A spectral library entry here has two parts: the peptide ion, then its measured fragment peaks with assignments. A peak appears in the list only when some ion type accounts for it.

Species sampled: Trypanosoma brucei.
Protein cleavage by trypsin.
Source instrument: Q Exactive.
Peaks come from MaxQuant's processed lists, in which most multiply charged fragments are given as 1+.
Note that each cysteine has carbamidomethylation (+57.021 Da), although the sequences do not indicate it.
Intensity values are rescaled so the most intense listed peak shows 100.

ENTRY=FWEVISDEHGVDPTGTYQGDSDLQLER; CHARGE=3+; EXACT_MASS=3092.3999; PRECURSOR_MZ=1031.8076
110.072 7 <H immonium>, 120.081 47 <F immonium>, 136.076 21 <Y immonium>, 159.092 16 <W immonium>, 175.119 20 <y1>, 229.119 5 <internal EV>, 292.130 7 <internal YQ>, 304.162 11 <y2>
306.161 72 <a2>, 316.129 17 <internal WE>, 334.156 100 <b2>, 409.184 8 <internal HGVD>, 415.197 11 <internal WEV>, 417.247 15 <y3>, 463.199 83 <b3>, 534.273 7 <a4>
545.305 14 <y4>, 562.267 32 <b4>, 658.390 39 <y5>, 773.415 12 <y6>, 860.449 46 <y7>, 975.478 18 <y8>, 1142.544 20 <y10-18>, 1160.558 46 <y10>
1200.529 10 <b10>, 1299.591 9 <b11>, 1316.128 8 <y24^2>, 1323.617 27 <y11>, 1414.628 24 <b12>, 1424.653 7 <y12>, 1481.691 6 <y13>, 1679.789 67 <y15>
2087.967 13 <y19>, 2198.988 7 <y20-18>, 2217.002 6 <y20>, 2332.032 6 <y21>, 2419.068 27 <y22>, 2532.178 21 <y23>, 2742.249 20 <y25-18>, 2760.276 31 <y25>
$$$$
Match confidence: high